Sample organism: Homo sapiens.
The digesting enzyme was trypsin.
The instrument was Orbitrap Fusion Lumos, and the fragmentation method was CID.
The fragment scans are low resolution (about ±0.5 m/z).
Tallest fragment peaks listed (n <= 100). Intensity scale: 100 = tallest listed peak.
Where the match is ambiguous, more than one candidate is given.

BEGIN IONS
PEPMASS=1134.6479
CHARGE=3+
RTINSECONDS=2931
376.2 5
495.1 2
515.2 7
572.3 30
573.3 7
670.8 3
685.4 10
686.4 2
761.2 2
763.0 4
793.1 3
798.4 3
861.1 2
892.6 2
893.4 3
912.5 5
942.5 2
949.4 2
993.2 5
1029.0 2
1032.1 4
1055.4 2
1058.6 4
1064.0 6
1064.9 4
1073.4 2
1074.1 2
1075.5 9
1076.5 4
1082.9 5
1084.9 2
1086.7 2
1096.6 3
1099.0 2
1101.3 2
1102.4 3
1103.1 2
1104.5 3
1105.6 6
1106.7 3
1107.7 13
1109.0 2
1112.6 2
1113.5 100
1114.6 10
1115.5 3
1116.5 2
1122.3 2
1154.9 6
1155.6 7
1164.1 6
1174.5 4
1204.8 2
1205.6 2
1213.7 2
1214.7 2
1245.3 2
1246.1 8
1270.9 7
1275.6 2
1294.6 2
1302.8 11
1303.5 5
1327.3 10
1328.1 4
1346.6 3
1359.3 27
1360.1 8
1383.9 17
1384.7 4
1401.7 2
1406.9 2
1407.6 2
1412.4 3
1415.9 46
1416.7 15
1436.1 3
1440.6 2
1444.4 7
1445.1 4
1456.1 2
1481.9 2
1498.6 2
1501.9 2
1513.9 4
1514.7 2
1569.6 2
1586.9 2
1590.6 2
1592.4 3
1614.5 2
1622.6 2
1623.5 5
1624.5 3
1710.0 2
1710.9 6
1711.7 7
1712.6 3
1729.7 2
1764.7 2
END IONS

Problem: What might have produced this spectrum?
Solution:
- (tmt)-AVDQSVLLM(ox)RPEAELSAATVYNLLPVK(tmt) (0.99)

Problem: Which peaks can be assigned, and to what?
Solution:
376.2: y1
572.3: y3
685.4: y4
798.4: y5
912.5: y6
1075.5: y7
1275.6: y9
1444.4: y24 2+
515.2: b3
942.5: b7
993.2: b16 2+
1064.0: b18 2+
1164.1: b20 2+
1246.1: b21 2+
1302.8: b22 2+
1359.3: b23 2+
1415.9: b24 2+
1513.9: b26 2+
1058.6: y7-NH3
573.3: y3 isotope
686.4: y4 isotope
1076.5: y7 isotope

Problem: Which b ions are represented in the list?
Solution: b3, b7, b16, b18, b20, b21, b22, b23, b24 and b26.